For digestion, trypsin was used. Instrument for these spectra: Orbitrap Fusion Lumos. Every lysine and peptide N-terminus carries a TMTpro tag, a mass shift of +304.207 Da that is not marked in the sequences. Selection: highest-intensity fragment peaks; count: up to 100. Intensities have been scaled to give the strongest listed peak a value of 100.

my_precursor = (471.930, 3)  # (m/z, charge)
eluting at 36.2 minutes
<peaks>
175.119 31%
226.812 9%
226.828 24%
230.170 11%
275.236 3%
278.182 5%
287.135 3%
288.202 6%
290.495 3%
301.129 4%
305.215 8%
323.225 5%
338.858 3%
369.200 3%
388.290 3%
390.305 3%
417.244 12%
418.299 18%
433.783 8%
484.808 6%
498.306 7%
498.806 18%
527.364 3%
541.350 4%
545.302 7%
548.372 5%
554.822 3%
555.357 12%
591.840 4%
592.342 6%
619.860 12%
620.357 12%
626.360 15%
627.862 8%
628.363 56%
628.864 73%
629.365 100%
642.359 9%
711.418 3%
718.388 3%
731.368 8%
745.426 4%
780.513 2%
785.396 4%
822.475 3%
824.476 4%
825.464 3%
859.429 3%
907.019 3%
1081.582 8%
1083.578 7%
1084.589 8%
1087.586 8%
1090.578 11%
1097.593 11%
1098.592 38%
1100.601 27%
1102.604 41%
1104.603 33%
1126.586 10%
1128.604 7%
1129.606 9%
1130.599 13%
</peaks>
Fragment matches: y1 +R 175.119; y2 +L 288.202; y3 +E 417.244; y5 +AG 545.302; y7 +GE 731.368; y8 +Q 859.429; b1 +L 418.299; b2 +H 555.357; b2^2 278.182; b8 1126.586; a1 390.305; a2 527.364; a8 1098.592; whole tag 305.215
Sequence: LHQGEAGELR (high, 90%)
Molecular formula: C54[13C]7H101N17[15N]2O19 | Calculated monoisotopic mass: 1412.7697 Da | Explained intensity: 21% | Backbone bonds with an ion: 7 of 9 | Observed mass: 1412.768 Da | Order taken from the database: G4-E5, A6-G7